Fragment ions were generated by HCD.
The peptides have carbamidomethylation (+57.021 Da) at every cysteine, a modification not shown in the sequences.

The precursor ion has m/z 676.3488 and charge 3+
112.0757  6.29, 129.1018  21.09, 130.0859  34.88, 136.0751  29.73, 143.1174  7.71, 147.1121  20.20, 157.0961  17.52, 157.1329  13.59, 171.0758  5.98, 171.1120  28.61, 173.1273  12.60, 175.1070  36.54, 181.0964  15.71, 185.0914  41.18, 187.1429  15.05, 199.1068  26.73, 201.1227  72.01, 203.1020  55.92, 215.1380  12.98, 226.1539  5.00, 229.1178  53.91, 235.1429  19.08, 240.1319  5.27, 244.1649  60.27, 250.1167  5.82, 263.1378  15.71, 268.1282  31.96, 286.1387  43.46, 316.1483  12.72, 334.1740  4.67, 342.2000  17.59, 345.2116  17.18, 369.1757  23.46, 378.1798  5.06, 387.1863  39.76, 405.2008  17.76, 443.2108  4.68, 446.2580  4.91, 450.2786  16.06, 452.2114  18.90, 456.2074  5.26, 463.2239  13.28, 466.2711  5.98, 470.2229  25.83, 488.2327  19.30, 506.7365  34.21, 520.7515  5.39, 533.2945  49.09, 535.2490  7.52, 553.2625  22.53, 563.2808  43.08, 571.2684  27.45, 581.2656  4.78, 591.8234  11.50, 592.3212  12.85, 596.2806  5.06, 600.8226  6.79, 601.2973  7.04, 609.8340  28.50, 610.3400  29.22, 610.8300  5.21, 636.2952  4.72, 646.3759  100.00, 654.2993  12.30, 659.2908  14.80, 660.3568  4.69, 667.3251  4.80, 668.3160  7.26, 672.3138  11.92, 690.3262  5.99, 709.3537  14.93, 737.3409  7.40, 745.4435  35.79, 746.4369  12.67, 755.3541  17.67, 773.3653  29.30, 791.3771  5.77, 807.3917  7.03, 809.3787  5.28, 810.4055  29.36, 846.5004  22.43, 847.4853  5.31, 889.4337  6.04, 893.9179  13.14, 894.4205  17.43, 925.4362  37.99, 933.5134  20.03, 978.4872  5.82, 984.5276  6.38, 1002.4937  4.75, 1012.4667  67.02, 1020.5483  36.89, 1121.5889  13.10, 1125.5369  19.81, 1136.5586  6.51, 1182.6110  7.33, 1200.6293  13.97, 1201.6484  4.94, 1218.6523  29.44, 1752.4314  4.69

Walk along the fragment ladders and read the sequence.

The neutral mass of the precursor (m/z 676.3488, 3+) is 2026.025 Da.

The y series is read from the C-terminus and starts from water plus a proton (19.018):
y1 147.1121: +128.0943 = K
y2 244.1649: +97.0528 = P
y3 345.2116: +101.0467 = T
y4 446.2580: +101.0464 = T
y5 533.2945: +87.0365 = S
y6 646.3759: +113.0814 = L/I
y7 745.4435: +99.0676 = V
y8 846.5004: +101.0569 = T
y9 933.5134: +87.0130 = S
y10 1020.5483: +87.0349 = S
y11 1121.5889: +101.0406 = T
y12 1218.6523: +97.0634 = P
From the final y ion to the whole peptide (MH+): 808.38 = a gap that this step does not resolve

b series, reading in from the N-terminus, initial value a proton (1.007):
b2 203.1020: +202.0947 = a gap that fits A + M, or T + T (order open)
b4 405.2008: +202.0988 = a mass that would fit T + T
b? 809.3787: +404.1779 = a gap that this step does not resolve

Together the steps give [202.0947 Da][202.0988 Da][404.1779 Da]PTSSTVLSTTPK, with each open stretch written as its mass. L is written for L/I.

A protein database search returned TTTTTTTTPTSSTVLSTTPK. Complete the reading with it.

The gap of 202.0947 is TT, calculated 202.095.
The gap of 202.0988 is TT, calculated 202.095.
The gap of 404.1779 is TTTT, calculated 404.191.
Its calculated mass is 2026.032 Da, and the precursor gives 2026.025.

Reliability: 99%
Interpreted peaks:
m/z 646.3759: y6
m/z 244.1649: y2
m/z 203.1020: b2
m/z 533.2945: y5
m/z 286.1387: b3-H2O
m/z 185.0914: b2-H2O
m/z 387.1863: b4-H2O
m/z 1020.5483: y10
m/z 175.1070: a2
m/z 745.4435: y7
m/z 130.0859: y1-NH3
m/z 1218.6523: y12
m/z 610.3400: y12^2 M+1
m/z 609.8340: y12^2
m/z 846.5004: y8
m/z 129.1018: y1-H2O
m/z 147.1121: y1
m/z 933.5134: y9
m/z 488.2327: b5-H2O
m/z 405.2008: b4
m/z 345.2116: y3
m/z 1200.6293: y12-H2O
m/z 1121.5889: y11
m/z 600.8226: y12-H2O^2
m/z 690.3262: b7-H2O
m/z 791.3771: b8-H2O
m/z 809.3787: b8
m/z 226.1539: y2-H2O
m/z 1201.6484: y12-NH3
m/z 446.2580: y4
m/z 660.3568: y13^2